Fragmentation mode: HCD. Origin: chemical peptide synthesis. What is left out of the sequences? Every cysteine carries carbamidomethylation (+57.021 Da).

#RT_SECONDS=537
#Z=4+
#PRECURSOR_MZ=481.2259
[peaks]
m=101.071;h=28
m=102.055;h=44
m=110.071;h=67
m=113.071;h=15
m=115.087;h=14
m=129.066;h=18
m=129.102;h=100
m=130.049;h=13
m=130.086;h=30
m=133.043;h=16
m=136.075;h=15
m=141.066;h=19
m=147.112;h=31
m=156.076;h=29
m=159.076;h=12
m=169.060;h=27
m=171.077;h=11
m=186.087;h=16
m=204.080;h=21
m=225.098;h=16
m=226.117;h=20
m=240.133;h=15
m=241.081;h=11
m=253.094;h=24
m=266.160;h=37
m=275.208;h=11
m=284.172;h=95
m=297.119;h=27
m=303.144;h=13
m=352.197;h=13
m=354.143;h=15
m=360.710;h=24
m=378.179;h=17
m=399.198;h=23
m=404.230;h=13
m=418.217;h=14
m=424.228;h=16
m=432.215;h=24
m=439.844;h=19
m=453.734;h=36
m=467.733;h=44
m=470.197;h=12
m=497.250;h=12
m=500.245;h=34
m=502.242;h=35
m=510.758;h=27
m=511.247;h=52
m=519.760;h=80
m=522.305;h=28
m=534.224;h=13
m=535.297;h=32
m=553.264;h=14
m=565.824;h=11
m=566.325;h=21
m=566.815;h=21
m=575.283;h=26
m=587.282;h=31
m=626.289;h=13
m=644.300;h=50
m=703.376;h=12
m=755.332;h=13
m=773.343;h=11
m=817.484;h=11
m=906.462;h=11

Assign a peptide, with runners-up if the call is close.
YRSKPACASQEGSTDHK
Confidence: 99%

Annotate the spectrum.
147.112 = y(1) +K | 284.172 = y(2) +H | 399.198 = y(3) +D | 500.245 = y(4) +T | 587.282 = y(5) +S | 644.300 = y(6) +G | 773.343 = y(7) +E | 535.297 = b(4) | 352.197 = b(6)^2 +PA | 432.215 = b(7)^2 +C | 467.733 = b(8)^2 +A | 511.247 = b(9)^2 +S | 575.283 = b(10)^2 +Q | 129.102 = y(1)-H2O | 130.086 = y(1)-NH3 | 266.160 = y(2)-H2O | 626.289 = y(6)-H2O | 755.332 = y(7)-H2O | 303.144 = b(2)-NH3 | 502.242 = b(9)-H2O^2 | 141.066 = int(AS-H2O) | 159.076 = int(AS) | 225.098 = int(DH-CO) | 253.094 = int(DH) | 354.143 = int(TDH) | 101.071 = immonium Q | 102.055 = immonium E | 110.071 = immonium H | 133.043 = immonium C(cam) | 136.075 = immonium Y

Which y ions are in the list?
y1, y2, y3, y4, y5, y6 and y7.

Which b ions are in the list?
b4, b6, b7, b8, b9 and b10.

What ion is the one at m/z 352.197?
The peak at m/z 352.197 belongs to b(6)^2, i.e. the first 6 residues (YRSKPA), charge 2+.

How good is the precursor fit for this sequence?
From the calculated m/z, 481.2260, an error of -0.2 ppm follows.